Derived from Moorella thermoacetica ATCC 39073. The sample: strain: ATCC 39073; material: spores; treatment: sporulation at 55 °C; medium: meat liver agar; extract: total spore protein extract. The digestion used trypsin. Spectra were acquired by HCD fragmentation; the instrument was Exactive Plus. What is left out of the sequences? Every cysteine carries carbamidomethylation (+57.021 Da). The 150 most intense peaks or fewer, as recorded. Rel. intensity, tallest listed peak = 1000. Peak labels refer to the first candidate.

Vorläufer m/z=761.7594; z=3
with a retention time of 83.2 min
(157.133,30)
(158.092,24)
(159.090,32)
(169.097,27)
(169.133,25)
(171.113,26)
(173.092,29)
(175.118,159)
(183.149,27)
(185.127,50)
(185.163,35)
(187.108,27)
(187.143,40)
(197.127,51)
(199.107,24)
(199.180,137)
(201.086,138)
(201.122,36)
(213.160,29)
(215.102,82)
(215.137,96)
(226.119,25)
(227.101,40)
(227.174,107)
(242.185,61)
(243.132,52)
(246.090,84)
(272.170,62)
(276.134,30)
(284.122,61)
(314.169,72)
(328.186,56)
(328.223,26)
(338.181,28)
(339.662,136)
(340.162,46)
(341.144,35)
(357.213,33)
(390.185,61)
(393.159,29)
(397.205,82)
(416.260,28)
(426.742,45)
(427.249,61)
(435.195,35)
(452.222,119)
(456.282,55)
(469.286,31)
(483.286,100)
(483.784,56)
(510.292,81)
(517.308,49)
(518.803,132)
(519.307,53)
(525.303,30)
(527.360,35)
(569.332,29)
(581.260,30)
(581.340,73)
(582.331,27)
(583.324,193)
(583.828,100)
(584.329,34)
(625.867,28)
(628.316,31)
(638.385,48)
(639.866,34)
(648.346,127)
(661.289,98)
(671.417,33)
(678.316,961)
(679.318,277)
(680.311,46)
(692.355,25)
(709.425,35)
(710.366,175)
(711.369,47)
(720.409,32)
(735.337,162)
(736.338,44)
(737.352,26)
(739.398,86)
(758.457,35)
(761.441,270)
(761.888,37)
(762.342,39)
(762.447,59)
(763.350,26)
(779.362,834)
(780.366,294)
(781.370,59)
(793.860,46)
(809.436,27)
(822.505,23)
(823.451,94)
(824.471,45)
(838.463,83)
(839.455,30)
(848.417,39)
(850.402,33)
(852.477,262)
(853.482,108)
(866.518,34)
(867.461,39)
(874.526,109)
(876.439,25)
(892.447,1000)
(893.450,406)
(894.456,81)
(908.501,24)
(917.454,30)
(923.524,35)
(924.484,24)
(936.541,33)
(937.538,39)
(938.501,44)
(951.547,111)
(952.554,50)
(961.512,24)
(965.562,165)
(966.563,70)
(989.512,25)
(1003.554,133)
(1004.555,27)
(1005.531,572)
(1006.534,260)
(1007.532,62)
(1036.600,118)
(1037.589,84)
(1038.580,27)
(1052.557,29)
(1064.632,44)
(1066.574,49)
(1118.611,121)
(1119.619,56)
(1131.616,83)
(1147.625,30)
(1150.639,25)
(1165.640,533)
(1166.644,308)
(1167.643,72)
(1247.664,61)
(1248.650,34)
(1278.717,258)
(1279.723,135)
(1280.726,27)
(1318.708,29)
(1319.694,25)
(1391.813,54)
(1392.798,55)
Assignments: 175.118 y1 +R; 338.181 y2 +Y; 452.222 y3 +N; 581.260 y4 +E; 678.316 y5 +P; 339.662 y5++; 779.362 y6 +T; 390.185 y6++; 892.447 y7 +I; 1005.531 y8 +I; 1118.611 y9 +I; 1247.664 y10 +E; 1318.708 y11 +A; 215.102 b2 +VD; 328.186 b3 +L; 456.282 b4 +K; 739.398 b7 +PGE; 852.477 b8 +L; 426.742 b8++; 965.562 b9 +L; 483.286 b9++; 1036.600 b10 +A; 518.803 b10++; 1165.640 b11 +E; 583.324 b11++; 1278.717 b12 +I; 639.866 b12++; 1391.813 b13 +I; 158.092 y1-NH3; 435.195 y3-NH3; 661.289 y5-NH3; 510.292 b10-NH3++; 1147.625 b11-H2O; 187.108 a2; 157.133 internal LA-CO; 171.113 internal TP-CO; 173.092 internal AE-CO; 185.127 internal LA; 187.143 internal IT-CO; 197.127 internal IT-H2O; 199.107 internal TP; 199.180 internal LL-CO; 201.086 internal AE; 215.137 internal IT; 227.101 internal PE; 227.174 internal LL; 242.185 internal LK; 243.132 internal EL; 284.122 internal PGE; 314.169 internal LAE; 328.223 internal IIT; 341.144 internal PEN; 357.213 internal DLK; 397.205 internal PGEL; 340.162 y5++ iso1; 483.784 b9++ iso1; 519.307 b10++ iso1; 583.828 b11++ iso1; 584.329 b11++ iso2; 679.318 y5 iso1; 780.366 y6 iso1; 781.370 y6 iso2; 853.482 b8 iso1; 893.450 y7 iso1; 894.456 y7 iso2; 966.563 b9 iso1; 1006.534 y8 iso1; 1007.532 y8 iso2; 1119.619 y9 iso1; 1166.644 b11 iso1; 1167.643 b11 iso2; 1279.723 b12 iso1; 1280.726 b12 iso2
Leading candidate: VDLKPGELLAEIIITPENYR, almost certain
Chemical formula: C104H171N25O32; Mass error: +1.8 ppm; Bonds covered: 16 of 19; Measured neutral mass: 2282.256 Da; Order taken from the database: V1-D2, P5-E7